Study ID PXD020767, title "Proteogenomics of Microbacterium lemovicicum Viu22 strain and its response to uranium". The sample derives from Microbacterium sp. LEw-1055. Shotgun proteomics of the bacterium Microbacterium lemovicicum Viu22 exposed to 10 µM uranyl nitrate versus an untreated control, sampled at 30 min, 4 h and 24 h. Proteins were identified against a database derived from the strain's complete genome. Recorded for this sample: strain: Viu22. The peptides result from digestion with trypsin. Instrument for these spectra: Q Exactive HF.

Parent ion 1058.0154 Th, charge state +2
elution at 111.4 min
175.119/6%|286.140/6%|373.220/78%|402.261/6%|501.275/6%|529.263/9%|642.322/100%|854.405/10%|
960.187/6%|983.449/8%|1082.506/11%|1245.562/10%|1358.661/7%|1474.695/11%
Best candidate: DGVSGLIDLYVEPDPGDPTR
Confidence: 90%
Formula: C92H143N23O34 | Calculated mass: 2114.0168 Da | Mass error: -0.3 ppm | Matched intensity: 87% | Bonds covered: 9 of 19 | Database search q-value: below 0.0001 | Order taken from the database: D1-L6, I7-L9, P15-D17, P18-T19
Peak assignments:
175.119/6% y1|286.140/6% none|373.220/78% y3|402.261/6% none|501.275/6% none|529.263/9% b6|642.322/100% y6|854.405/10% y8|
960.187/6% none|983.449/8% y9|1082.506/11% y10|1245.562/10% y11|1358.661/7% b13|1474.695/11% none